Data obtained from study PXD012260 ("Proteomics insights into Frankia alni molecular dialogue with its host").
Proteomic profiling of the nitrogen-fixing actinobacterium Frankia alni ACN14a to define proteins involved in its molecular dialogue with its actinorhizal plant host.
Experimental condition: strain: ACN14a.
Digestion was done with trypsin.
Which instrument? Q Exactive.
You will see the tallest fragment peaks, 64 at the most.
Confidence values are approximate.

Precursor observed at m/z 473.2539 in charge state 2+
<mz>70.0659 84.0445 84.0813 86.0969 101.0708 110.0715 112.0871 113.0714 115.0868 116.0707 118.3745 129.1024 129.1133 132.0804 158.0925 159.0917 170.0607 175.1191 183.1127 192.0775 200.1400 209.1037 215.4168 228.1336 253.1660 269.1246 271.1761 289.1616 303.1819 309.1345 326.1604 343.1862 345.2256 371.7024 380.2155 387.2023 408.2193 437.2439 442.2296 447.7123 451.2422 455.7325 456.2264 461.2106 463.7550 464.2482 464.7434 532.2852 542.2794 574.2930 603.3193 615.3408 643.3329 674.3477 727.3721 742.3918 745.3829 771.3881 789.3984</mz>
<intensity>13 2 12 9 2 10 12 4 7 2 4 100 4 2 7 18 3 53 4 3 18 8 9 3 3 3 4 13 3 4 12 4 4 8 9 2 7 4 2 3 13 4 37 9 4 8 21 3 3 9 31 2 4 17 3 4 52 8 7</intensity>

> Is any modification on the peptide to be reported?
None.

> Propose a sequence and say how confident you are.
WRAQTQR, 99%

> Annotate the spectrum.
175.12 y_1; 603.32 y_5; 464.74 precursor-NH3²⁺; 159.09 Imm-W; 112.09 Imm-R-NH3; 326.16 b_2-NH3; 380.22 y_6²⁺; 464.25 precursor-H2O²⁺; 771.39 b_6; 371.70 y_6-NH3²⁺; 158.09 y_1-NH3; 343.19 b_2; 129.11 Imm-R; 643.33 b_5; 742.39 y_6-NH3; 303.18 y_2; 532.29 y_4; 542.28 b_4; 615.34 a_5; 101.07 Imm-Q; 387.20 y_3-NH3; 84.04 Imm-Q-NH3
Apparently also in the isolation window: AKAAEEGLR, 2+, precursor 472.76. Ions: 200.14 b_2; 271.18 b_3; 345.23 y_3; 674.35 y_6; 745.38 y_7